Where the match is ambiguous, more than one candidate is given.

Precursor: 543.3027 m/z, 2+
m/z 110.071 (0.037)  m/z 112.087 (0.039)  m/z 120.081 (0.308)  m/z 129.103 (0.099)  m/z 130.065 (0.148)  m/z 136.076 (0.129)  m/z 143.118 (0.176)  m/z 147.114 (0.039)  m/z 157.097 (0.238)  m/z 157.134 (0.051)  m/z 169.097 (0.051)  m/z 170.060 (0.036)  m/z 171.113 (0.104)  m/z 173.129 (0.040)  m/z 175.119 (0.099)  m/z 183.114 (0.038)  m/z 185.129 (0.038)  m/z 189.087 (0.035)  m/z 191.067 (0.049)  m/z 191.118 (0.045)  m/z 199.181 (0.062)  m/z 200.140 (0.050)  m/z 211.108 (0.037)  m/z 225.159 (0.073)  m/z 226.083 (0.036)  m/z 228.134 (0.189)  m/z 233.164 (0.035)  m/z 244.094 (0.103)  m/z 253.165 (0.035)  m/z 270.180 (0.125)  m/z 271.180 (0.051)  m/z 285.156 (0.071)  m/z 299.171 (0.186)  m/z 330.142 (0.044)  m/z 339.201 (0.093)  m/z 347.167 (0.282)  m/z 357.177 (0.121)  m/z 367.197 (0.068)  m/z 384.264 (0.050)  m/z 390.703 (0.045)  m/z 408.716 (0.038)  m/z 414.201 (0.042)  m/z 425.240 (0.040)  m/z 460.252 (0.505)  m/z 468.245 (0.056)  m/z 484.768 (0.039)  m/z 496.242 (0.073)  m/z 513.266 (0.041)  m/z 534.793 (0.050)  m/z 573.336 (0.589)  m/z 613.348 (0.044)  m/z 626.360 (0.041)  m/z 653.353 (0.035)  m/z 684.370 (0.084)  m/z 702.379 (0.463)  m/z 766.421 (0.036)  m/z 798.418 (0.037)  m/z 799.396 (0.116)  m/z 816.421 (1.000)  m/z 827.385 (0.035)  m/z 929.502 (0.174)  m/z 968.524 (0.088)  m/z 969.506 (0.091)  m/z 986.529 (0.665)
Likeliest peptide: VGLNELLRGD
Match confidence: 0.99
Mass error: +2.9 ppm
Cleavages seen: 8 of 9
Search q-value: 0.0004
Protein: 2,3,4,5-tetrahydropyridine-2,6-dicarboxylate N-succinyltransferase (dapD, A0AAW9D0L3)
Taxon: Burkholderia thailandensis
Precursor neutral mass: 1084.591 Da
Labelled peaks:
112.09 R-NH3 immonium
129.10 a2
143.12 internal GL-CO
157.10 b2
171.11 internal GL
191.07 y2
200.14 internal LN-CO
226.08 internal NE-H2O
228.13 internal LN
244.09 internal NE
270.18 b3
285.16 internal GLN
330.14 y3-NH3
347.17 y3
357.18 internal LNE
367.20 b4-NH3
408.72 y7^2+
414.20 internal GLNE
460.25 y4
484.77 y9-H2O^2+
496.24 b5-NH3
513.27 b5
534.79 precursor-NH3^2+
573.34 y5
626.36 b6
684.37 y6-H2O
702.38 y6
798.42 y7-H2O
799.40 y7-NH3
816.42 y7
929.50 y8
968.52 y9-H2O
969.51 y9-NH3
986.53 y9

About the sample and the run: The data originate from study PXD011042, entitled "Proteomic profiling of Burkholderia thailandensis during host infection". Species in the dataset: Homo sapiens and Burkholderia thailandensis. The digest was prepared with trypsin. Source instrument: Q Exactive.